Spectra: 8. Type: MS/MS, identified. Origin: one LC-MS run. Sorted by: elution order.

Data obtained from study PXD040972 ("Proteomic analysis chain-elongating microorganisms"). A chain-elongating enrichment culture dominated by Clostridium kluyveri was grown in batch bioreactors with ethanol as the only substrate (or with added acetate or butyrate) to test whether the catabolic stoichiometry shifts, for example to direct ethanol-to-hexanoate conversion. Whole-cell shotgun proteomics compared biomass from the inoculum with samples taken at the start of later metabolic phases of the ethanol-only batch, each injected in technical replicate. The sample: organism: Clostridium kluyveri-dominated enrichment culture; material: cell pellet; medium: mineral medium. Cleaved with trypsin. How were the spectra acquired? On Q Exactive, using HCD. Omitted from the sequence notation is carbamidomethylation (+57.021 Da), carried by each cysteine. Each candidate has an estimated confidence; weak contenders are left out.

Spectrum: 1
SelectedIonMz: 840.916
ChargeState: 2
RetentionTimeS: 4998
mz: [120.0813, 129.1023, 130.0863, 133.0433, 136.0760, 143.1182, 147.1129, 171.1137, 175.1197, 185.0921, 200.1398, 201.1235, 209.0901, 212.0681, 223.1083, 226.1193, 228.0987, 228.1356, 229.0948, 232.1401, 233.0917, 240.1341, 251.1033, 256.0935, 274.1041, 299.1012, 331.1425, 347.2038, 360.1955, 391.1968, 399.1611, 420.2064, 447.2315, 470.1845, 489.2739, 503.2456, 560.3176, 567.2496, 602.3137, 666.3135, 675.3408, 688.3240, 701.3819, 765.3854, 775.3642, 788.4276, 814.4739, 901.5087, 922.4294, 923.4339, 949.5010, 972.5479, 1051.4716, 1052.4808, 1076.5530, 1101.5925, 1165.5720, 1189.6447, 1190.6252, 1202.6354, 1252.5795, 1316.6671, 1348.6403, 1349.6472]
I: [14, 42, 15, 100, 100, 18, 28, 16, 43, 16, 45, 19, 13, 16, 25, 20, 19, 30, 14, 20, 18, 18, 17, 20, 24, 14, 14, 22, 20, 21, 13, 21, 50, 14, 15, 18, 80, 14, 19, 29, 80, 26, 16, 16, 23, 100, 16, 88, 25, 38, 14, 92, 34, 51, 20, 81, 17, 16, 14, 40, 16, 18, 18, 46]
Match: YSNNTEALLDLSQGR (confidence 0.99)
Formula: C70H113N21O27
Peak labels:
m/z 788.43: y7
m/z 136.08: immonium Y
m/z 972.55: y9
m/z 901.51: y8
m/z 1101.59: y10
m/z 675.34: y6
m/z 560.32: y5
m/z 447.23: y4
m/z 175.12: y1
m/z 1202.64: y11
m/z 223.11: a2
m/z 232.14: y2
m/z 360.20: y3
m/z 201.12: internal-LS
m/z 1316.67: y12
m/z 233.09: b2-18
m/z 251.10: b2
m/z 229.09: internal-NN
Likely also present: GLCPSIEFSPEDATR [z=2] - b2 171.11, b3 331.14, y3 347.20, y6 688.32, y7 775.36, y8 922.43, y9 1051.47, y12 1348.64

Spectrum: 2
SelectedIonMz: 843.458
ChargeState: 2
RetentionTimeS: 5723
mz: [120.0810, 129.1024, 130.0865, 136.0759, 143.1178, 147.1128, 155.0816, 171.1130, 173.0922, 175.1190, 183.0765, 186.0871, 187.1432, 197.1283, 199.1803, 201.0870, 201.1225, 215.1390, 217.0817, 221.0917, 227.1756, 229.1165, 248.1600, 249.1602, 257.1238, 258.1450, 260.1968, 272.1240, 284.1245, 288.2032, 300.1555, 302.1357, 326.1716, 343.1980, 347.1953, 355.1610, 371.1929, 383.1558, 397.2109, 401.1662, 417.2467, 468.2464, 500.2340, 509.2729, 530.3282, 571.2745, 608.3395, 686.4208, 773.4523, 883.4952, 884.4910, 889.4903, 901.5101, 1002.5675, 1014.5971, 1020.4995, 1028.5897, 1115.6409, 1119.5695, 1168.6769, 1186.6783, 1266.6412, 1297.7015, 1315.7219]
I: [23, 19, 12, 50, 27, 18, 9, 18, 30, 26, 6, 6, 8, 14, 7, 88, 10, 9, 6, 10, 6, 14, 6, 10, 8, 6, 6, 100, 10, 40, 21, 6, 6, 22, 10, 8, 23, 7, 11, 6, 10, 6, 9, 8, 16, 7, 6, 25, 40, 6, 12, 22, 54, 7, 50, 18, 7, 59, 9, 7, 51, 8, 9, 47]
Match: AEAVEATLQSGVLEIR (confidence 0.99)
Formula: C72H124N20O26
Peak labels:
m/z 272.12: b3
m/z 201.09: b2
m/z 1115.64: y10
m/z 901.51: y8
m/z 1186.68: y11
m/z 1014.60: y9
m/z 1315.72: y12
m/z 288.20: y2
m/z 773.45: y7
m/z 173.09: a2
m/z 143.12: internal-AV-28
m/z 175.12: y1
m/z 686.42: y6
m/z 371.19: b4
m/z 343.20: a4
m/z 300.16: internal-EAV
m/z 171.11: internal-AV
m/z 530.33: y4
m/z 229.12: internal-VE
m/z 197.13: internal-TL-18
m/z 884.49: y8-17
m/z 284.12: internal-EAT-18
m/z 417.25: y3
m/z 201.12: internal-VE-28
m/z 215.14: internal-TL
m/z 1297.70: y12-18
m/z 500.23: b5
m/z 187.14: internal-TL-28
m/z 571.27: b6
m/z 1168.68: y11-18
m/z 183.08: b2-18
m/z 883.50: y8-18
m/z 302.14: internal-EAT

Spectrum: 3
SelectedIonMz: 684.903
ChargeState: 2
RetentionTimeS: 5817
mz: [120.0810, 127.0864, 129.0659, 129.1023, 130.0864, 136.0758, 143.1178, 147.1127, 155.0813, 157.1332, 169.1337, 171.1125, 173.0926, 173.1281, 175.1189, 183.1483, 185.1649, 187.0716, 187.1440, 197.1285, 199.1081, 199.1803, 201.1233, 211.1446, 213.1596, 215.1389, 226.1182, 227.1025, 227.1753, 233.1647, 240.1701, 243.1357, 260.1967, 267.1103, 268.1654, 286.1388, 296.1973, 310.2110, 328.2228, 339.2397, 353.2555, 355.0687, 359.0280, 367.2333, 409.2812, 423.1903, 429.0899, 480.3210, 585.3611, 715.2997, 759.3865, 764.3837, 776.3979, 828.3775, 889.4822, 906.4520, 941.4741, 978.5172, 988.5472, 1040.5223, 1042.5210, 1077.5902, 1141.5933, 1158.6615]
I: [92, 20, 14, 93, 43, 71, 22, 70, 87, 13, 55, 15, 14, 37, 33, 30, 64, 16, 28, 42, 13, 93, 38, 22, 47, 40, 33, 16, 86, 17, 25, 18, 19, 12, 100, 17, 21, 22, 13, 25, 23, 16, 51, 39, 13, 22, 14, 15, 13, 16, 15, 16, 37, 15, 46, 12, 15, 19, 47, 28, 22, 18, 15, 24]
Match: IPGIVLMENAAIK (confidence 0.99)
Formula: C62H109N15O17S
Peak labels:
m/z 268.17: b3
m/z 129.10: y1-18
m/z 147.11: y1
m/z 988.55: y9
m/z 889.48: y8
m/z 130.09: y1-17
m/z 367.23: internal-PGIV
m/z 776.40: y7
m/z 183.15: a2
m/z 240.17: a3
m/z 1158.66: y11
m/z 211.14: b2
m/z 260.20: y2
m/z 480.32: b5

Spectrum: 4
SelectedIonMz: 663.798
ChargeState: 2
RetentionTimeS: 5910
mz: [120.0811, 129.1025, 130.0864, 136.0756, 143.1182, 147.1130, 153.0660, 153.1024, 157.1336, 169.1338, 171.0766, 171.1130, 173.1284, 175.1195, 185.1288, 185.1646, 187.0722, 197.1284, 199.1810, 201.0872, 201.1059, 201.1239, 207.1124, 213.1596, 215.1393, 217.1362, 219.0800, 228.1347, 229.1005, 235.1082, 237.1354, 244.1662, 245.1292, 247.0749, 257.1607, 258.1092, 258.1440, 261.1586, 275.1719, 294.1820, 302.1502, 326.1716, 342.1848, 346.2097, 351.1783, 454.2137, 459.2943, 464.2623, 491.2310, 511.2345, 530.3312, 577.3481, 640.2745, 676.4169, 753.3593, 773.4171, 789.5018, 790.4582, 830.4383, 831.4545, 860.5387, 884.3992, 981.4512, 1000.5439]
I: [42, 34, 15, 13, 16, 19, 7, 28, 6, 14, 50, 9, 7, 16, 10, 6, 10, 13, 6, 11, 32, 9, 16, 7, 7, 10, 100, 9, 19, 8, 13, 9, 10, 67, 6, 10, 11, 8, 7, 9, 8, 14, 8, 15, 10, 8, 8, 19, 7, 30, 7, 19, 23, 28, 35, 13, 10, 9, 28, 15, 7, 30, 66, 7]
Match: DMVPMLEGCFK (confidence 0.99)
Formula: C57H91N13O17S3
Peak labels:
m/z 219.08: a2
m/z 247.07: b2
m/z 981.45: y8
m/z 120.08: immonium F
m/z 753.36: y6
m/z 129.10: y1-18
m/z 201.11: internal-PM-28
m/z 884.40: y7
m/z 511.23: y4
m/z 640.27: y5
m/z 229.10: internal-PM
m/z 147.11: y1
m/z 130.09: y1-17
m/z 169.13: internal-VP-28
m/z 197.13: internal-VP
m/z 187.07: internal-EG
m/z 294.18: y2
m/z 454.21: y3
m/z 342.18: internal-PML
m/z 491.23: y8^2

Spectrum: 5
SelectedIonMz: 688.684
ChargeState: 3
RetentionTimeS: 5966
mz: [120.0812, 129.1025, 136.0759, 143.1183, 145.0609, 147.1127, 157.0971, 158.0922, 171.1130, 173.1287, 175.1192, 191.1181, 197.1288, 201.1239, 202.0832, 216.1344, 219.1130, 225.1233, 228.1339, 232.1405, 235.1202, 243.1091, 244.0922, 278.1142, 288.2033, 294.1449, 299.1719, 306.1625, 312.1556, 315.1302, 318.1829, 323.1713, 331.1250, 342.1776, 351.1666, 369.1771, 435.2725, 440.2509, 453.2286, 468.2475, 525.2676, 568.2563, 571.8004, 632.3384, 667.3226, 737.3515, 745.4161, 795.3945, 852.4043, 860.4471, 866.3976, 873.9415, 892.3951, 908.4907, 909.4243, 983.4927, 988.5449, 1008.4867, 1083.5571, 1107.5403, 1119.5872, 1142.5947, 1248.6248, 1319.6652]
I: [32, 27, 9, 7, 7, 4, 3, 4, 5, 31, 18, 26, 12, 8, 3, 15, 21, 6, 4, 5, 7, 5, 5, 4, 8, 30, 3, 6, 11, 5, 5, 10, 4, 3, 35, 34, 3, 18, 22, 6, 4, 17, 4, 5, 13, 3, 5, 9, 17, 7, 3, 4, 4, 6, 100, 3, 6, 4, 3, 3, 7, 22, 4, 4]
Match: AFVAGADIAEMKDLTAVEGR (confidence 0.99)
Formula: C89H146N24O30S
Peak labels:
m/z 120.08: immonium F
m/z 191.12: a2
m/z 219.11: b2
m/z 175.12: y1
m/z 860.45: y8
m/z 1119.59: y10
m/z 988.54: y9
m/z 315.13: internal-AGAD
m/z 244.09: internal-GAD
m/z 318.18: b3
m/z 745.42: y7
m/z 232.14: y2
m/z 632.34: y6
m/z 1248.62: y11
m/z 1319.67: y12
m/z 158.09: y1-17
m/z 228.13: internal-VAG
m/z 873.94: y17^2
m/z 299.17: internal-VAGA

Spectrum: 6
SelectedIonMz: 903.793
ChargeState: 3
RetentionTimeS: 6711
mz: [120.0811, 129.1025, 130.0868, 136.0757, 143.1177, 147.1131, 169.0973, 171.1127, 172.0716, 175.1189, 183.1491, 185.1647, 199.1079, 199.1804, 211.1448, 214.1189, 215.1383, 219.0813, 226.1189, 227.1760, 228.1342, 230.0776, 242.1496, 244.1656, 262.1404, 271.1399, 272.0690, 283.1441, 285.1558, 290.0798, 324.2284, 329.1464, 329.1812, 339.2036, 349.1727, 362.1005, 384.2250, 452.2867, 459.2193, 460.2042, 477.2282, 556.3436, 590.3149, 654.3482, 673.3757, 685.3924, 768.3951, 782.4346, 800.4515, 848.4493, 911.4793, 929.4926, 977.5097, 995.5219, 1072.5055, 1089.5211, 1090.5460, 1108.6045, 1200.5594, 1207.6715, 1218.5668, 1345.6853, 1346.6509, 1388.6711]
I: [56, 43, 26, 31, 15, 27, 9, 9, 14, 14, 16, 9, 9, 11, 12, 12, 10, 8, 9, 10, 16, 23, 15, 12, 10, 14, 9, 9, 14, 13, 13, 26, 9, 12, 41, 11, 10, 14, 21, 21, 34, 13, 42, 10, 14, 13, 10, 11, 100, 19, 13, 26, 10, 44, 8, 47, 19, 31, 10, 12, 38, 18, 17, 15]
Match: LNTKVEYFIVNGLECEPLLQSDK (confidence 0.90)
Formula: C121H193N29O39S
Peak labels:
m/z 800.45: y7
m/z 120.08: immonium F
m/z 1089.52: y9
m/z 995.52: b8
m/z 129.10: y1-18
m/z 590.31: y5
m/z 349.17: y3
m/z 1218.57: y10
m/z 477.23: y4
m/z 136.08: immonium Y
m/z 1108.60: b9
m/z 147.11: y1
m/z 929.49: y8
m/z 130.09: y1-17
m/z 460.20: y4-17
m/z 459.22: y4-18
m/z 848.45: b7
m/z 183.15: internal-PL-28
m/z 228.13: b2
m/z 1388.67: y12
m/z 242.15: internal-LQ
m/z 143.12: internal-GL-28
m/z 285.16: internal-NGL
m/z 452.29: internal-PLLQ
m/z 172.07: internal-NG
m/z 271.14: internal-VNG
m/z 685.39: b6
m/z 290.08: internal-EC
m/z 556.34: b5
m/z 324.23: internal-PLL
m/z 911.48: y8-18
m/z 214.12: internal-VN
m/z 1207.67: b10
m/z 211.14: internal-PL
m/z 782.43: y7-18
m/z 199.18: internal-LL-28
m/z 384.23: internal-IVNG
m/z 1200.56: y10-18
m/z 262.14: y2
m/z 977.51: b8-18
m/z 227.18: internal-LL
m/z 654.35: internal-PLLQSD
m/z 272.07: internal-EC-18
m/z 171.11: internal-GL
m/z 329.18: b3
m/z 1072.51: y9-17

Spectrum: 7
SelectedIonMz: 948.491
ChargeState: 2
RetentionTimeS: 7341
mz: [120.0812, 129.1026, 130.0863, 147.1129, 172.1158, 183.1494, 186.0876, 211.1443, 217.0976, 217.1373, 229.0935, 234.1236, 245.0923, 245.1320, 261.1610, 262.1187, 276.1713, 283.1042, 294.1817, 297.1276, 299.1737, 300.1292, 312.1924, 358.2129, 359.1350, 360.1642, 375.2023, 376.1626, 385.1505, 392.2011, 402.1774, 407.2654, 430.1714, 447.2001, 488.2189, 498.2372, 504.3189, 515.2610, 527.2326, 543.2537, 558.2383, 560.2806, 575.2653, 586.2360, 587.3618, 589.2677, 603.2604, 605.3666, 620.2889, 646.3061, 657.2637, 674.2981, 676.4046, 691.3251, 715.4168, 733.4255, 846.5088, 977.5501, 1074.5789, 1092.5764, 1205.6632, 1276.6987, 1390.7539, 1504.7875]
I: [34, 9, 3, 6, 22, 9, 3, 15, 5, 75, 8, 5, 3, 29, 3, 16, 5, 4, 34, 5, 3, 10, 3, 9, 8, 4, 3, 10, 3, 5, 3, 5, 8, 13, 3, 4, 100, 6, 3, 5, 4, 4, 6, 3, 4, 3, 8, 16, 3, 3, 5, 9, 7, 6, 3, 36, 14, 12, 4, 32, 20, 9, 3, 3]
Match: MIFNNAIDMIGATPLFK (confidence 0.99)
Formula: C87H138N20O23S2
Peak labels:
m/z 504.32: y4
m/z 217.14: a2
m/z 733.43: y7
m/z 294.18: y2
m/z 120.08: immonium F
m/z 1092.58: y10
m/z 245.13: b2
m/z 1205.66: y11
m/z 605.37: y5
m/z 262.12: internal-FN
m/z 211.14: internal-PL
m/z 846.51: y8
m/z 447.20: internal-FNNA
m/z 977.55: y9
m/z 376.16: internal-FNN
m/z 300.13: internal-NNA
m/z 183.15: internal-PL-28
m/z 1276.70: y12
m/z 674.30: b6-17
m/z 358.21: internal-PLF
m/z 129.10: y1-18
m/z 229.09: internal-NN
m/z 603.26: b5-17
m/z 676.40: y6
m/z 147.11: y1
m/z 691.33: b6
m/z 407.27: y3
m/z 276.17: y2-18
m/z 392.20: b3
m/z 234.12: internal-FN-28
m/z 587.36: y5-18
m/z 1504.79: y14
m/z 261.16: internal-IF
m/z 130.09: y1-17
m/z 186.09: internal-NA
m/z 375.20: internal-IFN
m/z 312.19: internal-TPL
m/z 620.29: b5
m/z 299.17: internal-NAI
m/z 1390.75: y13
m/z 715.42: y7-18

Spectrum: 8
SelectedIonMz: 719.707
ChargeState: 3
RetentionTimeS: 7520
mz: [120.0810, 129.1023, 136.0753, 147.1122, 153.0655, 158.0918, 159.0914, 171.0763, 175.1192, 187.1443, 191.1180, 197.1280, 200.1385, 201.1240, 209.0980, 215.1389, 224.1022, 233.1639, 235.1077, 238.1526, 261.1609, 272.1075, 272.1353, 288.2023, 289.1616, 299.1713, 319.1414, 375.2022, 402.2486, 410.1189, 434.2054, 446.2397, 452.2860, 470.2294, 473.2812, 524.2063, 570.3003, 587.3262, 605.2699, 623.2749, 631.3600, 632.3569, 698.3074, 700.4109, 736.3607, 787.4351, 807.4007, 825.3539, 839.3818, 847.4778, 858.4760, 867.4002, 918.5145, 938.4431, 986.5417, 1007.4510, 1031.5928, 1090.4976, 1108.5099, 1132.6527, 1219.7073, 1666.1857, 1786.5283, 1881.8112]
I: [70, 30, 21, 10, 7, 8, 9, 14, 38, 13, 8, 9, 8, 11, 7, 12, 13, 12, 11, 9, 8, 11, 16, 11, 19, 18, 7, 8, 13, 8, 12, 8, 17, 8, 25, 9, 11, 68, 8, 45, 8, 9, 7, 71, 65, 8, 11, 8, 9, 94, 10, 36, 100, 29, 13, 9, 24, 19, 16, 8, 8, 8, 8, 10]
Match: GVHDDVIMASTLAFINALNR (confidence 0.99)
Formula: C94H153N27O29S
Peak labels:
m/z 918.51: y8
m/z 847.48: y7
m/z 700.41: y6
m/z 120.08: immonium F
m/z 587.33: y5
m/z 736.36: b7
m/z 623.27: b6
m/z 175.12: y1
m/z 867.40: b8
m/z 129.10: a2
m/z 938.44: b9
m/z 473.28: y4
m/z 1031.59: y9
m/z 289.16: y2
m/z 299.17: internal-INA
m/z 272.14: y2-17
m/z 1108.51: b11-18
m/z 402.25: y3
m/z 187.14: internal-TL-28
m/z 215.14: internal-TL
m/z 233.16: internal-FI-28
m/z 434.21: b8^2
m/z 570.30: y5-17
m/z 197.13: internal-TL-18
m/z 524.21: b5
m/z 1007.45: b10-18
m/z 375.20: internal-FIN
m/z 446.24: internal-AFIN
m/z 158.09: y1-17
m/z 605.27: b6-18
m/z 1132.65: y10
m/z 261.16: internal-FI